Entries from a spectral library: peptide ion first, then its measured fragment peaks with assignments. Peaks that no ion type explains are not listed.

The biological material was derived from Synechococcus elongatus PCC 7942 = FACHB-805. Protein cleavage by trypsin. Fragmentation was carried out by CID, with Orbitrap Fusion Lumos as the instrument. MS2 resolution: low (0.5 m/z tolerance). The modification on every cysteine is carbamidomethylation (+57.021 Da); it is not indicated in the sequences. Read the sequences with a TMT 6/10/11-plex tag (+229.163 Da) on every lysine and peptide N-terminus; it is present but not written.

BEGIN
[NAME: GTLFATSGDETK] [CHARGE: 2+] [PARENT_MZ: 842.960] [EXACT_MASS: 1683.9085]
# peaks
606.38, 100 [y3]
834.09, 89 [precursor-H2O^2]
1079.50, 81 [b9]
648.41, 50 [b4]
1037.52, 49 [y8]
1080.51, 47 [b9 13C]
719.38, 44 [b5]
966.50, 41 [y7]
865.44, 36 [y6]
501.40, 33 [b3]
1184.65, 32 [y9]
477.33, 31 [y2]
607.38, 27 [y3 13C]
778.39, 25 [y5]
376.24, 23 [y1]
1038.59, 19 [y8 13C]
1185.61, 19 [y9 13C]
620.41, 19 [a4]
388.30, 17 [b2]
1208.56, 17 [b10]
907.41, 15 [b7]
967.57, 15 [y7 13C]
588.43, 15 [y3-H2O]
720.41, 14 [b5 13C]
END
Certainty: 0.99